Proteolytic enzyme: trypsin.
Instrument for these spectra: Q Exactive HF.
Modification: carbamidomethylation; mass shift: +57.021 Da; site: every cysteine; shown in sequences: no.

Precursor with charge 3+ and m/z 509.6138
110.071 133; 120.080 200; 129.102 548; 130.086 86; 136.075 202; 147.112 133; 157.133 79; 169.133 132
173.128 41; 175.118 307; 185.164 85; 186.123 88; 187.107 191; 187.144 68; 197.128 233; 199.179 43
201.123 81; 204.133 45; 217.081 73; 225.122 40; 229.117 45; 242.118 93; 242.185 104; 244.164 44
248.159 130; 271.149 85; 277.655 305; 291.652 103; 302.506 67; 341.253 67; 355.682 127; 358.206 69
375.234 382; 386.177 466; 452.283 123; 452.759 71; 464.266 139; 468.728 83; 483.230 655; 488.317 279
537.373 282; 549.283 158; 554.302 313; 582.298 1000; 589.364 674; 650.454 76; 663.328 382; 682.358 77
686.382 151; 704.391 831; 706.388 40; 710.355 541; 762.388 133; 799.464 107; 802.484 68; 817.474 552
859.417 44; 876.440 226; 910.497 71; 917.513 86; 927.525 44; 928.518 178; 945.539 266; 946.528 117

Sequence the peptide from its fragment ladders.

At charge 3+, a precursor m/z of 509.6138 gives a neutral mass of 1525.820 Da.

y series, C-terminal end first, starting from the mass of water plus a proton (19.018):
y1 175.118: +156.100 = R
y3 375.234: +200.116 = maybe L/I + S, or T + V; order not shown
y4 488.317: +113.083 = L/I
y5 589.364: +101.047 = T
y6 704.391: +115.027 = D
y7 817.474: +113.083 = L/I
y8 945.539: +128.065 = Q
From the end of the y ladder to the whole peptide (MH+): 581.29 = residues left unassigned

b-ion ladder, read starting at the N-terminus, from a single proton (1.007):
b2 271.149: +270.142 = maybe N + R; order not shown
b3 386.177: +115.028 = D
b4 483.230: +97.053 = P
b5 582.298: +99.068 = V
b6 710.355: +128.057 = Q

Sequence with mass gaps: {270.142}DPVQLDTL{200.116}R. Any L could be I.

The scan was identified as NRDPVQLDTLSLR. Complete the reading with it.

NR weighs 270.144, for the gap of 270.142.
SL weighs 200.116, for the gap of 200.116.
Calculated mass 1525.821 Da; observed 1525.820 Da.

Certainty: 99%
Fragment ions:
169.13 → int. PV-CO
173.13 → int. LS-CO
175.12 → y1+
197.13 → int. PV
201.12 → int. LS
217.08 → int. DT
229.12 → int. LD
242.12 → b4++
271.15 → b2+
291.65 → b5++
355.68 → b6++
358.21 → y3-NH3+
375.23 → y3+
386.18 → b3+
464.27 → y8-H2O++
483.23 → b4+
488.32 → y4+
554.30 → a5+
582.30 → b5+
589.36 → y5+
682.36 → a6+
686.38 → y6-H2O+
704.39 → y6+
710.36 → b6+
799.46 → y7-H2O+
817.47 → y7+
927.53 → y8-H2O+
945.54 → y8+
Another precursor seems to contribute: LKVPVINVNDSVTK, 3+, precursor 509.30. Ions: y1+ 147.11, b2+ 242.19, y2+ 248.16, b3+ 341.25, b5+ 537.37, y5+ 549.28, b6+ 650.45, y6+ 663.33, y8+ 876.44